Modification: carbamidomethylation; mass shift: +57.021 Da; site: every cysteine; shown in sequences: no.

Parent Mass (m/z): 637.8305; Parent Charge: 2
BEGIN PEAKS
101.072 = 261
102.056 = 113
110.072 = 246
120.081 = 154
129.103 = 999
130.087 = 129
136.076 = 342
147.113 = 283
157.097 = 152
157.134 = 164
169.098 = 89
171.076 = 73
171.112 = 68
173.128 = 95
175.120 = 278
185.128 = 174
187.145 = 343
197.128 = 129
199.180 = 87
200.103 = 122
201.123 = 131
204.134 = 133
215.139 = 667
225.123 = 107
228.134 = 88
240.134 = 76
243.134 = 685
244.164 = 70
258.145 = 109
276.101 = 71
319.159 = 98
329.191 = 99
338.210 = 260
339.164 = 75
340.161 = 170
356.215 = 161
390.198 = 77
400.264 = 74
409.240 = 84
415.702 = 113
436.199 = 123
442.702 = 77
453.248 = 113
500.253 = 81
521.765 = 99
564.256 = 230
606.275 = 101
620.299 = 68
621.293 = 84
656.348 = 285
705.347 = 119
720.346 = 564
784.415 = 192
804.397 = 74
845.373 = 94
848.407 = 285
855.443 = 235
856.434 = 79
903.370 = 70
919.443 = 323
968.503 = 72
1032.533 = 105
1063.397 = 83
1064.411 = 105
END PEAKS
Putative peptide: ELLAQGVQM[+15.9949]NR, probability 0.99
Monoisotopic mass: 1273.6449 Da
Mass error: +1.2 ppm
Source protein: Eukaryotic translation initiation factor 3 subunit C (EIF3c, D8LM18)
Residues: 704-714
Observed mass: 1273.646 Da
Residues the ladder does not order: E1-L2, G6-V7, M9-N10
Peak identities:
101.072 → imm Q
102.056 → a(1)
175.120 → y(1)
215.139 → a(2)
225.123 → b(2)-18
243.134 → b(2)
338.210 → b(3)-18
356.215 → b(3)
436.199 → y(3)
564.256 → y(4)
656.348 → y(6)-64
720.346 → y(6)
848.407 → y(7)
855.443 → y(8)-64
919.443 → y(8)
1032.533 → y(9)

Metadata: Organism: Ectocarpus siliculosus. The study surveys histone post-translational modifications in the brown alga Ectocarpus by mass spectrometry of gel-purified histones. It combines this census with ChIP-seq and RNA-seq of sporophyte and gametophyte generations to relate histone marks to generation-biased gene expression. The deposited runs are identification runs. Conditions of this sample: strain: Ec32; material: histones from isolated nuclei; extract: acid-extracted histones, SDS-PAGE gel band, protease digest. The protease used was trypsin. Precursors were fragmented using HCD; instrument: Q Exactive HF-X.